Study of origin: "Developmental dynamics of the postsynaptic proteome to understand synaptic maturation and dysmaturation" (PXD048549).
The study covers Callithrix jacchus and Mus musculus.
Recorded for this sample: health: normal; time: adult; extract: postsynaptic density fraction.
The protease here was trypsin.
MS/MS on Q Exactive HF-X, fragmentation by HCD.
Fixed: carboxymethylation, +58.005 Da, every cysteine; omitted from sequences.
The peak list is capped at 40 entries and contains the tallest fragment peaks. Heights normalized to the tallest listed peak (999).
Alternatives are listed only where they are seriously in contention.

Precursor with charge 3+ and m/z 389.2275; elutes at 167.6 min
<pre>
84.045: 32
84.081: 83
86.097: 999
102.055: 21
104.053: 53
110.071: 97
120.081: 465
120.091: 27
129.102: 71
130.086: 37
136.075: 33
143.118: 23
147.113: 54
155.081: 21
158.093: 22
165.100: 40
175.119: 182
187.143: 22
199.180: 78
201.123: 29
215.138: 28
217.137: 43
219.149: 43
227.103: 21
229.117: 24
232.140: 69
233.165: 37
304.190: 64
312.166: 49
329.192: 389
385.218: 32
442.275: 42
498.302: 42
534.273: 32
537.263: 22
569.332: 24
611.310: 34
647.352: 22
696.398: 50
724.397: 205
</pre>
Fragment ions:
84.05  immonium E-H2O
86.10  immonium L/I
102.06  immonium E
155.08  int(PG)
158.09  y1-NH3
165.10  y3(2+)
175.12  y1
201.12  a2
227.10  int(PE)
229.12  b2
232.14  y2
312.17  y3-NH3
329.19  y3
385.22  b3
442.28  y4
498.30  b4
696.40  a6
724.40  b6
Best match: IDRLPEIPGR (secure, 99%)
Mods: none
Elemental formula: C51H88N16O15
Calculated monoisotopic mass: 1164.6615 Da
Backbone bonds with an ion: 7 of 9
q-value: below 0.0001
Residues the ladder does not order: I1-D2, P5-E6